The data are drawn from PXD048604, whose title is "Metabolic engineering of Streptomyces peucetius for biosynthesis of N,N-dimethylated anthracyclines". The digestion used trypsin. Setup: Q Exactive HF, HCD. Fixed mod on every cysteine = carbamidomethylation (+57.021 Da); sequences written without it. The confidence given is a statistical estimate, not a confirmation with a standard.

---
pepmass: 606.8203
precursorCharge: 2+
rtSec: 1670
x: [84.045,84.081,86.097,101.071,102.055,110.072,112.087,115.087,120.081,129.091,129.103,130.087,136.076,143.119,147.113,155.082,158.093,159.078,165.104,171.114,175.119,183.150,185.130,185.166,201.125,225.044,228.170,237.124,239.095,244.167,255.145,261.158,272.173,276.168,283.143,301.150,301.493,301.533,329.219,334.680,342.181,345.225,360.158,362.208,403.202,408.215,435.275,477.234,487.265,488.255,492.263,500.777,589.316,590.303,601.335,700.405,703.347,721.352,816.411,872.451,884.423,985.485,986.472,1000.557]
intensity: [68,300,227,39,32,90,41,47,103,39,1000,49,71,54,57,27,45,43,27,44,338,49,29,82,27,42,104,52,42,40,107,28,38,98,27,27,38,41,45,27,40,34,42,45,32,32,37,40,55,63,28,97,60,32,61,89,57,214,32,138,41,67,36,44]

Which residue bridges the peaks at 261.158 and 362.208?
The spacing of 101.050 matches threonine (T), whose residue mass is 101.048.

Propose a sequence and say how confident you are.
VKTYPFDTNK - 99%

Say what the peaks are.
{"84.08": "imm. K-17", "120.08": "imm. F", "129.10": "y1-18", "130.09": "y1-17", "136.08": "imm. Y", "147.11": "y1", "228.17": "b2", "261.16": "y2", "329.22": "b3", "362.21": "y3", "477.23": "y4", "703.35": "y6-18", "721.35": "y6", "884.42": "y7", "985.49": "y8"}